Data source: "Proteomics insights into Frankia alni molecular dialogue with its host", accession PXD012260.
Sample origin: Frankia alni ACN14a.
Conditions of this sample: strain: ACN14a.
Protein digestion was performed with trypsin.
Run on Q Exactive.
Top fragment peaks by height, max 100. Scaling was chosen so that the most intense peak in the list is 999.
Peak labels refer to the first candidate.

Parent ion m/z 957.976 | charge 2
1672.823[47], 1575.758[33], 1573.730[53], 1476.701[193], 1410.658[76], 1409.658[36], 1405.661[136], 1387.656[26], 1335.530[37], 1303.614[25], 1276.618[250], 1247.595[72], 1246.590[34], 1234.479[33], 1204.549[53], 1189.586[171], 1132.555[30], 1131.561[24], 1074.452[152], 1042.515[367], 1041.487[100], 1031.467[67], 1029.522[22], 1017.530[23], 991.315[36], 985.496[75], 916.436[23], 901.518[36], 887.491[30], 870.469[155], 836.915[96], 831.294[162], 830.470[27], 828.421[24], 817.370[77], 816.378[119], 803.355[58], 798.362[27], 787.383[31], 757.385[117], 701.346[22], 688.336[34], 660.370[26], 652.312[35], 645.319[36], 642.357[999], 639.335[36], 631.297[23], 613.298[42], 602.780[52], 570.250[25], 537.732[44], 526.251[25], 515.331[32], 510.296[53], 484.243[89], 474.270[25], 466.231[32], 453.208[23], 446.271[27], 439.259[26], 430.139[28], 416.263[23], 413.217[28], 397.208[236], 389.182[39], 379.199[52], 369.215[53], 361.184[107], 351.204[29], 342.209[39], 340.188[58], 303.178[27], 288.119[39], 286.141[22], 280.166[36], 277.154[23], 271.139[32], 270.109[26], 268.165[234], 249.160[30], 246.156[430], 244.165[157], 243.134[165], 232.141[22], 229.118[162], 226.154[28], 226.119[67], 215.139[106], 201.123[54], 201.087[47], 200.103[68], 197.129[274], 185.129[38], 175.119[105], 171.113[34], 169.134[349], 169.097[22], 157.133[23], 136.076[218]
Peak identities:
157.133: internal AI-CO
169.097: internal PA
169.134: internal PV-CO
171.113: internal VA
175.119: y1
185.129: internal AI
197.129: internal PV
201.087: internal AE
215.139: a2
243.134: b2
246.156: y2
268.165: internal PVA
270.109: internal AES-H2O
286.141: internal GDL
288.119: internal AES
340.188: b3
361.184: y3
397.208: internal EPVA
439.259: b4
474.270: y4
484.243: y9-H2O^2
510.296: b5
639.335: b6
642.357: y6
757.385: y7
836.915: y16^2
870.469: y8
985.496: y9
1042.515: y10
1189.586: y11
1276.618: y12
1387.656: y13-H2O
1405.661: y13
1476.701: y14
1575.758: y15
1672.823: y16
Sequence: IEPVAESFGDLDPAIDAR
Probability correct: 0.99
Elemental formula: C84H131N21O30 | Calculated monoisotopic mass: 1913.9371 Da | Explained intensity: 62% | Bond coverage: 15 of 17 | Protein's organism: Frankia alni | Measured neutral mass: 1913.937 Da | Stretches of unproven order: I1-E2, P13-A14
Further peaks fit a co-eluting peptide: VEIYYDDDASLDVLAGR (2+, m/z 957.46): b2 229.118, y2 232.141, y3 303.178, y4 416.263, y5 515.331, y8 830.470, y11 1131.561, y12 1246.590, y13 1409.658